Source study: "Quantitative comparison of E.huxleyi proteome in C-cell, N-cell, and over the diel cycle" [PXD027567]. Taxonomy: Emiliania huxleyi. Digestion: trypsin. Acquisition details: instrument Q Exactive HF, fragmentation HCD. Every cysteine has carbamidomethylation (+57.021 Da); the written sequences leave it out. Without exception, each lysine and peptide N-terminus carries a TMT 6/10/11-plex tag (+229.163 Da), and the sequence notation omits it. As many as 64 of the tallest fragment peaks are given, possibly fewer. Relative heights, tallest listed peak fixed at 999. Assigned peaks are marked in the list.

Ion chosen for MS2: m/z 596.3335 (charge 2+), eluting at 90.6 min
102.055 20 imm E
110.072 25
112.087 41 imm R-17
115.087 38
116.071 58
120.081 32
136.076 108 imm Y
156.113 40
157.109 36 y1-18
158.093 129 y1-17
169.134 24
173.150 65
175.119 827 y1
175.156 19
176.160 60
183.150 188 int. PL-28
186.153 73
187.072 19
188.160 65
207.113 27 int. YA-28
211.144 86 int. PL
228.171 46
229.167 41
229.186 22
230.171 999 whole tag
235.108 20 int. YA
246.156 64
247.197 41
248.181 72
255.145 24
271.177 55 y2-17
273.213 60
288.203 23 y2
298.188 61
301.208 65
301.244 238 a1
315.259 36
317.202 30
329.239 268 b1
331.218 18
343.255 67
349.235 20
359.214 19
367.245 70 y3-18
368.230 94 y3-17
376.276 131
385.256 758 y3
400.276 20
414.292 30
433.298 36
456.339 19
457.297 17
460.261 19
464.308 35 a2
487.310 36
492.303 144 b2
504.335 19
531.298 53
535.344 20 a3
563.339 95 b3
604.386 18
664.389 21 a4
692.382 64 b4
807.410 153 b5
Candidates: {"VYAEDPLR": 0.99}
Modifications: only the fixed ones
Calculated monoisotopic mass: 1190.6498 Da
Mass error: +2.2 ppm
Matched intensity: 74%
Backbone bonds with an ion: 7 of 7
Precursor neutral mass: 1190.652 Da
Stretches of unproven order: none